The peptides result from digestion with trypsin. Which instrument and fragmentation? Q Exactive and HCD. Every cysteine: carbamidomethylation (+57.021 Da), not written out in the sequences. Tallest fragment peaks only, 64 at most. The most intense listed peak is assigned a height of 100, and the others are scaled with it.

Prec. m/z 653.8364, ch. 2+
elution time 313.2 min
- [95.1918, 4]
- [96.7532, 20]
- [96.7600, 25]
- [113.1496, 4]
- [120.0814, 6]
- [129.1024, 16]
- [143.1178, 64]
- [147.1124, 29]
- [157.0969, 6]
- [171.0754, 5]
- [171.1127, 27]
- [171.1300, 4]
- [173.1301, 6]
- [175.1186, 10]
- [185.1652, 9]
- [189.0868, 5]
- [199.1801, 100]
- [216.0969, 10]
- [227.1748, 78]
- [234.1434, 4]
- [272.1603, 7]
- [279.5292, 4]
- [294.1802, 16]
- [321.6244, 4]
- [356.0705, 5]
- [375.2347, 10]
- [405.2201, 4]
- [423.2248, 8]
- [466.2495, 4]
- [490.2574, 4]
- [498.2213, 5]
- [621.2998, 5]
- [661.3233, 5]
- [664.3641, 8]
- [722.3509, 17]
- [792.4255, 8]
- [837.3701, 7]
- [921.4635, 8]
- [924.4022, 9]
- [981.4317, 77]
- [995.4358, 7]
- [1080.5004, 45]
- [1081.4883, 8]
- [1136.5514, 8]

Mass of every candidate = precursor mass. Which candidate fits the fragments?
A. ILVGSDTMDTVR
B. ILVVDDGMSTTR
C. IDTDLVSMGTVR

A fits best.

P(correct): 0.99
Fragment matches:
int(VG-CO) 129.10
int(VG) 157.10
y1 175.12
a2 199.18
b2 227.17
y3 375.23
y4 490.26
y5 621.30
y6 722.35
y7 837.37
y8 924.40
y9 981.43
y10 1080.50